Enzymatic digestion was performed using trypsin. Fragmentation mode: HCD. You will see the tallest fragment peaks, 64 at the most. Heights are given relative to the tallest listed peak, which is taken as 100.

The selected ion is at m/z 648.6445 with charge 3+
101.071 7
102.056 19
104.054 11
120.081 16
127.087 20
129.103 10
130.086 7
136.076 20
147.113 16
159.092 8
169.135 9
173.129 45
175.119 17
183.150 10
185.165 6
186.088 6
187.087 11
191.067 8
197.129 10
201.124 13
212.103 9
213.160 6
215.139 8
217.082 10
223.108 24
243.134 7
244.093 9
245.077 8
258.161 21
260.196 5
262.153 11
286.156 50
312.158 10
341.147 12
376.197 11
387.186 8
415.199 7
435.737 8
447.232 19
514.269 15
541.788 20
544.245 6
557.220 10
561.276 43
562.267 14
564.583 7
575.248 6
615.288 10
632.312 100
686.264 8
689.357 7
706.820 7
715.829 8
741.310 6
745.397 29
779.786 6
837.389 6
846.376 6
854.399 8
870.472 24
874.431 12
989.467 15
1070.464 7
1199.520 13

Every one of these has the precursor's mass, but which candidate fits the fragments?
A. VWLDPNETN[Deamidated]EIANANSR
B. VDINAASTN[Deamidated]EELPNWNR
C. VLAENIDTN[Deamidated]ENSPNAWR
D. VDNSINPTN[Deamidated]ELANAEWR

Option A.

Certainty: 98%
Fragment ions: 102.06 imm. E; 159.09 imm. W; 175.12 y1; 186.09 internal AN; 212.10 internal PN; 215.14 internal EI-28; 217.08 internal TN[Deamidated]; 243.13 internal EI; 244.09 internal NE; 245.08 internal N[Deamidated]E; 258.16 a2; 262.15 y2; 286.16 b2; 341.15 internal PNE; 376.20 y3; 415.20 internal WLD; 447.23 y4; 514.27 b4; 544.25 y5-17; 557.22 internal PNETN[Deamidated]; 561.28 y5; 615.29 y6-17; 632.31 y6; 686.26 internal PNETN[Deamidated]E; 706.82 y13-18^2; 715.83 y13^2; 745.40 y7; 837.39 b7-17; 854.40 b7; 874.43 y8; 989.47 y9; 1070.46 b9; 1199.52 b10